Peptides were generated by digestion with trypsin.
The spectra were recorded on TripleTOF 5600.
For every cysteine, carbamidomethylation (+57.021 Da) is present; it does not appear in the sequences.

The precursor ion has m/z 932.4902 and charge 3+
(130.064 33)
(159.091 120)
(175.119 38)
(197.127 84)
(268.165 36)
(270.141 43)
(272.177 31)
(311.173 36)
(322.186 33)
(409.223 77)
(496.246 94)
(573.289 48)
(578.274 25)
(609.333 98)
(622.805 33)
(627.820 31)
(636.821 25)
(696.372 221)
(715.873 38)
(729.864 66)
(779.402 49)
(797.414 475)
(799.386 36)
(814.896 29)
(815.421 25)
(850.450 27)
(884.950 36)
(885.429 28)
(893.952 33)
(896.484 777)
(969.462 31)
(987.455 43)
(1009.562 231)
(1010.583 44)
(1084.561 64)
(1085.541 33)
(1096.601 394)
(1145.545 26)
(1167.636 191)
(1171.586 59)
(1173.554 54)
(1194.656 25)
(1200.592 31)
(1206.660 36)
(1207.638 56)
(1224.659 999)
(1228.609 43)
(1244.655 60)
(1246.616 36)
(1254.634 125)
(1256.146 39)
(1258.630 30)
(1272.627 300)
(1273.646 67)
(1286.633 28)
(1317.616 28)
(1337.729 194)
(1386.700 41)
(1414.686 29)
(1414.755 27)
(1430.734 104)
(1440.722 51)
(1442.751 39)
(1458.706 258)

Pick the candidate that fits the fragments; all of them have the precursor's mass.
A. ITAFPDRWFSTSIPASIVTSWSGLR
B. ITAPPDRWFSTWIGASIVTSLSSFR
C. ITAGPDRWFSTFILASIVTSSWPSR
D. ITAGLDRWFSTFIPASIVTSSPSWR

Choice B, ITAPPDRWFSTWIGASIVTSLSSFR. Matching b and y ions: 2 for A, 20 for B, 1 for C and 1 for D.

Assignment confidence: 0.99
What each peak is: 1224.659 y12, 896.484 y8, 797.414 y7, 1096.601 y10, 1272.627 b11, 1458.706 b12, 1009.562 y9, 696.372 y6, 1337.729 y13, 1167.636 y11, 1254.634 b11-18, 159.091 imm(W), 609.333 y5, 496.246 y4, 197.127 b2-18, 409.223 y3, 729.864 b12^2, 1084.561 b9, 1171.586 b10, 1207.638 y12-17, 1440.722 b12-18, 779.402 y7-18, 175.119 y1, 1246.616 y22-18^2, 268.165 b3-18, 799.386 int(PPDRWF), 884.950 b16-18^2, 1206.660 y12-18, 1085.541 b20-17^2, 322.186 y2, 893.952 b16^2, 627.820 b11-18^2, 885.429 b16-17^2, 636.821 b11^2